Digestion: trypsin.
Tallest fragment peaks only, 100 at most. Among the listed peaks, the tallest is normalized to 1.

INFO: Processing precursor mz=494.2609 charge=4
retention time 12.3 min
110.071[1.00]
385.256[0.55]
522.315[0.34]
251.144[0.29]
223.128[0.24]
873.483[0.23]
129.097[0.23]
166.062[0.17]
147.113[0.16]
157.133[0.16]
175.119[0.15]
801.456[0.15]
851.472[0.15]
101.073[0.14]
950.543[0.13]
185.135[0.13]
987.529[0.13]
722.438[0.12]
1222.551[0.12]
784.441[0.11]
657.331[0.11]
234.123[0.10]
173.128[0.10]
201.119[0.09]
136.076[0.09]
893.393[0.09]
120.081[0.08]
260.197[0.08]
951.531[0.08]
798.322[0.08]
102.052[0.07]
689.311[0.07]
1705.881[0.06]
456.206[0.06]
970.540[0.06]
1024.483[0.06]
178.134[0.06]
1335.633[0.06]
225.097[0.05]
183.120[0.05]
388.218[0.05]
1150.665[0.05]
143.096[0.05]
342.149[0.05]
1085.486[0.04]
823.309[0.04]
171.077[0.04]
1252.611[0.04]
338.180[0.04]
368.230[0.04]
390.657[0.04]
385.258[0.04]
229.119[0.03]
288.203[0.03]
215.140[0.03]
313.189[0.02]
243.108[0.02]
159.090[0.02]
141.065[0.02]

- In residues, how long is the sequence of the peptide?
  Peptide length = 17 residues.

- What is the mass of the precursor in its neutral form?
  Using (m/z − 1.00728) × 4, the mass is 1973.014 Da.

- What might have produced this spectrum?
  LHSYEGHSLVETVHPIR, probability 0.99

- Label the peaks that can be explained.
  175.119 = y1, 288.203 = y2, 385.256 = y3, 522.315 = y4, 722.438 = y6, 851.472 = y7, 950.543 = y8, 1150.665 = y10, 338.180 = b3, 456.206 = b8++, 1024.483 = b9, 1252.611 = b11, 368.230 = y3-NH3, 1705.881 = y15-H2O, 893.393 = b8-H2O, 1335.633 = b12-H2O, 225.097 = internal HS, 229.119 = internal VE, 110.071 = imm. H, 136.076 = imm. Y

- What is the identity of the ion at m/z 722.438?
  That peak, m/z 722.438, is y6: the last 6 residues (TVHPIR), charge 1+.

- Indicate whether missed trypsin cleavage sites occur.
  None.

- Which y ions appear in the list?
  y1, y2, y3, y4, y6, y7, y8 and y10.

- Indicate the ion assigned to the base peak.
  You are looking at imm. H at m/z 110.071, which corresponds to the immonium ion of histidine.